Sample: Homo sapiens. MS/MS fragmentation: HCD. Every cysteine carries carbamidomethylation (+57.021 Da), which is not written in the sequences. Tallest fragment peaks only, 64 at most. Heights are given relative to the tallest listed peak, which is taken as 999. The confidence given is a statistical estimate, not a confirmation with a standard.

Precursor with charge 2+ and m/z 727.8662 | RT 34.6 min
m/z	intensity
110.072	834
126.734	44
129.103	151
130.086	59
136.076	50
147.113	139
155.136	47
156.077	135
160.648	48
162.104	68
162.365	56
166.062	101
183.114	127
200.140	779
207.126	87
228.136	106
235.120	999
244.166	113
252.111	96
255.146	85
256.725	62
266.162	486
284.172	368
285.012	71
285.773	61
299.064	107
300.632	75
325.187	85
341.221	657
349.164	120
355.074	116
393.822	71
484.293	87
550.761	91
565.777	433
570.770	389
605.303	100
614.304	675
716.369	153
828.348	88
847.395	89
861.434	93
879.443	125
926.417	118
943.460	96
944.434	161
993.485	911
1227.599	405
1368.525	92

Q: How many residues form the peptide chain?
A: Length: 12 residues.

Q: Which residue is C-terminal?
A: That is lysine (K).

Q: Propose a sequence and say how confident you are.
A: NLPHNYTMTVHK
Chance of being right: 0.99

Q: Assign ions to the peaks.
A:
PH internal	235.120
y8	993.485
H immonium	110.072
a2	200.140
y10^2	614.304
y2-18	266.162
y9^2	565.777
y10	1227.599
y2	284.172
y1-18	129.103
y1	147.113
y7	879.443
PHN internal	349.164
b2	228.136
y10-18^2	605.303
HN internal	252.111
y7-18	861.434
PH-28 internal	207.126
y4	484.293
b3	325.187
y1-17	130.086
Y immonium	136.076

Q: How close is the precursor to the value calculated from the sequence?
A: A theoretical m/z of 727.8641 puts the error at +2.9 ppm.

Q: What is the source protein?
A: Nonsense-mediated mRNA decay factor SMG8 (SMG8, Q8ND04), residues 514 to 525.

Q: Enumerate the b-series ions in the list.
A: b2 and b3.